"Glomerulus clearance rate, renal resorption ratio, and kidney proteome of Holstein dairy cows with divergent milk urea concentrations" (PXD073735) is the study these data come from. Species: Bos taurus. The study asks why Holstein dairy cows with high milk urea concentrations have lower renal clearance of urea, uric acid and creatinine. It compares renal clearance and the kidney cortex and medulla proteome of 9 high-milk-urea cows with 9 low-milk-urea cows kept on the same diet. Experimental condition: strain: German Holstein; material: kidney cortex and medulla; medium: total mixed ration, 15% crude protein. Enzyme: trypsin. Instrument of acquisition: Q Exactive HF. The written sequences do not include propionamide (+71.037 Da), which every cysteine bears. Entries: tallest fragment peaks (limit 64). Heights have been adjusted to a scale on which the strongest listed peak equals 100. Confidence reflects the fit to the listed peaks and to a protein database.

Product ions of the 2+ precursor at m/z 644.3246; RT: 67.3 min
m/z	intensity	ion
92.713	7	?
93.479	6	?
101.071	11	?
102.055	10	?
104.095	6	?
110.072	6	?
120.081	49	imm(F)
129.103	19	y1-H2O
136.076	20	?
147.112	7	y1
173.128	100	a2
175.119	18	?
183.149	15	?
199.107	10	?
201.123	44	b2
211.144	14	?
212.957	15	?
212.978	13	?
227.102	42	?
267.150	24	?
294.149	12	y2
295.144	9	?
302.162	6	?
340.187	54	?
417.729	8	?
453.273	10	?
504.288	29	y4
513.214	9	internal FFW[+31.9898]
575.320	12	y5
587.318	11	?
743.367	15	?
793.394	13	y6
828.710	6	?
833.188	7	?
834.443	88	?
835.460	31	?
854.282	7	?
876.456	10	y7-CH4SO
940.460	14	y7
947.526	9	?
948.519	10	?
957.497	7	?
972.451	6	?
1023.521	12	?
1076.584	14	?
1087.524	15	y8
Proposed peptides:
  TVFFW[+31.9898]APIM[+15.9949]K: 90%
Calculated mass: 1286.6369 Da
Backbone bonds with an ion: 7 of 9
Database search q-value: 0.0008
From protein: Mitochondrial pyruvate carrier (MPC2, E1BD64)
Protein positions: 40-49
Observed mass: 1286.635 Da
Order not shown by the fragments: T1-V2, P7-I8